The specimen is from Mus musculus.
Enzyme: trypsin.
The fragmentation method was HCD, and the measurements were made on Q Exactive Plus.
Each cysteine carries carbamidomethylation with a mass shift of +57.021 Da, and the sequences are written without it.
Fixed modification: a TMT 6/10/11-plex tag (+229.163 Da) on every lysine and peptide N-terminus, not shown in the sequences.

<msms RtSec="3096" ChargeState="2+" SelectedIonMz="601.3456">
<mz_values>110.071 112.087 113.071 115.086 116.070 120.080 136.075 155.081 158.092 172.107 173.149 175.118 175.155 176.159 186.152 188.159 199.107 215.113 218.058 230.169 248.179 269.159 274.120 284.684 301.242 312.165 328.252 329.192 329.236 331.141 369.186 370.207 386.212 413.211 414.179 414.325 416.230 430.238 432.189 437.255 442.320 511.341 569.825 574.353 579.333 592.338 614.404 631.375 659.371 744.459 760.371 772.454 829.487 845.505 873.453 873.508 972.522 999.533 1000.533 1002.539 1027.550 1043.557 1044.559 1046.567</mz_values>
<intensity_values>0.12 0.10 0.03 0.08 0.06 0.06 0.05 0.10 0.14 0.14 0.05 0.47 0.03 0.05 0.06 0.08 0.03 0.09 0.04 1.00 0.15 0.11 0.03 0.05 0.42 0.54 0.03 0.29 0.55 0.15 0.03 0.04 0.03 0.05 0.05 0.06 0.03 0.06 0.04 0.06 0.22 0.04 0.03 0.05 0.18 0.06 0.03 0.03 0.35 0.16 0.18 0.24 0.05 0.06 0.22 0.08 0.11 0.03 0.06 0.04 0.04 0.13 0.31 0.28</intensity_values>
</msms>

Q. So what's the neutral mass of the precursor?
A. Subtract 1.00728 from the m/z and multiply the result by 2: 1200.677 Da.

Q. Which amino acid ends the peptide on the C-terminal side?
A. Arginine (R).

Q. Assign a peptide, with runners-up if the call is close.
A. VICGLTPGR
P(correct): 0.99
Next best: none in contention

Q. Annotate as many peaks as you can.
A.
imm R-NH3: 112.087
internal-PG: 155.081
y1-NH3: 158.092
y1: 175.118
internal-TP: 199.107
y2-NH3: 215.113
internal-CG: 218.058
intact tag: 230.169
internal-IC: 274.120
a1: 301.242
y3-NH3: 312.165
y3: 329.192
b1: 329.236
internal-ICG: 331.141
y4-NH3: 413.211
a2: 414.325
y4: 430.238
internal-CGLT: 432.189
b2: 442.320
a3: 574.353
prec-H2O++: 592.338
a4: 631.375
b4: 659.371
a5: 744.459
y7: 760.371
b5: 772.454
a6: 845.505
y8: 873.453
b6: 873.508